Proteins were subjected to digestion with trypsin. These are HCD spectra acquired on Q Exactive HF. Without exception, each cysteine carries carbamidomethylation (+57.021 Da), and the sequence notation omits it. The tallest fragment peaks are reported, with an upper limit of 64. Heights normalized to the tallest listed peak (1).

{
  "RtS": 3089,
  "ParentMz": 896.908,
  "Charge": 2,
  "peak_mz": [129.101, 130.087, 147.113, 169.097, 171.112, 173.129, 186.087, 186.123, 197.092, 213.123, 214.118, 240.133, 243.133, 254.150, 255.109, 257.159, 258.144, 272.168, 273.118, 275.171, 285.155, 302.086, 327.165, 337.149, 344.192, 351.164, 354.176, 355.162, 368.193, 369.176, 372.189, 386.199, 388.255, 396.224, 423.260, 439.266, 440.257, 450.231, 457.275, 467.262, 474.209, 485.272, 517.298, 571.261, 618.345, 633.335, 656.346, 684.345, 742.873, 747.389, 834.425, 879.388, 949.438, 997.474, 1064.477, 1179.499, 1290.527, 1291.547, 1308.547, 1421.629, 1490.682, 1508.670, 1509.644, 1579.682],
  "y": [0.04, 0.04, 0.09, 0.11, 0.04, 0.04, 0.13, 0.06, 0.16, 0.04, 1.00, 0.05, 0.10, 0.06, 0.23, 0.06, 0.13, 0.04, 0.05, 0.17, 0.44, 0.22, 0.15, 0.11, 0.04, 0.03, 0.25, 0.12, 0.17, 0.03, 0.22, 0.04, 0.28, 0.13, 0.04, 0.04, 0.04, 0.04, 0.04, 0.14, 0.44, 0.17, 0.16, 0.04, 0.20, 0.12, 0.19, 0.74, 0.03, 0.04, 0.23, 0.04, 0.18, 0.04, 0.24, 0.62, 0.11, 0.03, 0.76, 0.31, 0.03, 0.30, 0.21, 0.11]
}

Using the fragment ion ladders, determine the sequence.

Charge 2+ and m/z 896.908 put the neutral mass of the precursor at 1791.801 Da.

y series, read from the C-terminus, beginning at water plus a proton (19.018):
y1 147.113: +128.095 = K
y2 275.171: +128.058 = Q
y3 388.255: +113.084 = L/I
y4 517.298: +129.043 = E
y5 618.345: +101.047 = T
y6 747.389: +129.044 = E
y7 834.425: +87.036 = S
y8 949.438: +115.013 = D
y9 1064.477: +115.039 = D
y10 1179.499: +115.022 = D
y11 1308.547: +129.048 = E
y12 1421.629: +113.082 = L/I
y13 1508.670: +87.041 = S
Delta (MH+ - last y): 284.14 = possibly F + H (order not shown)

b ladder (N-terminus first), start = proton (1.007):
b2 214.118: +213.111 = possibly G + R, or N + V (order not shown)
b3 285.155: +71.037 = A
b4 372.189: +87.034 = S
b5 485.272: +113.083 = L/I

Partial sequence: [gap 213.111]ASLEDDDSETELQK. Each L may be isoleucine.

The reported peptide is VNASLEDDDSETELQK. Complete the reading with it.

VN accounts for the 213.111 gap (calc. 213.111).
Its calculated mass is 1791.801 Da, and the precursor gives 1791.801.

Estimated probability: 99%
Peaks accounted for: 214.118 = b2, 1308.547 = y11, 1179.499 = y10, 285.155 = b3, 1421.629 = y12, 1508.670 = y13, 388.255 = y3, 354.176 = b4-H2O, 1064.477 = y9, 255.109 = int. NAS-H2O, 834.425 = y7, 372.189 = b4, 618.345 = y5, 949.438 = y8, 275.171 = y2, 485.272 = b5, 517.298 = y4, 197.092 = b2-NH3, 467.262 = b5-H2O, 258.144 = y2-NH3, 186.087 = int. NA, 355.162 = b4-NH3, 1290.527 = y11-H2O, 1579.682 = y14, 243.133 = int. LE, 147.113 = y1, 186.123 = a2, 257.159 = a3, 273.118 = int. NAS, 130.087 = y1-NH3, 747.389 = y6, 344.192 = a4, 129.101 = y1-H2O, 457.275 = a5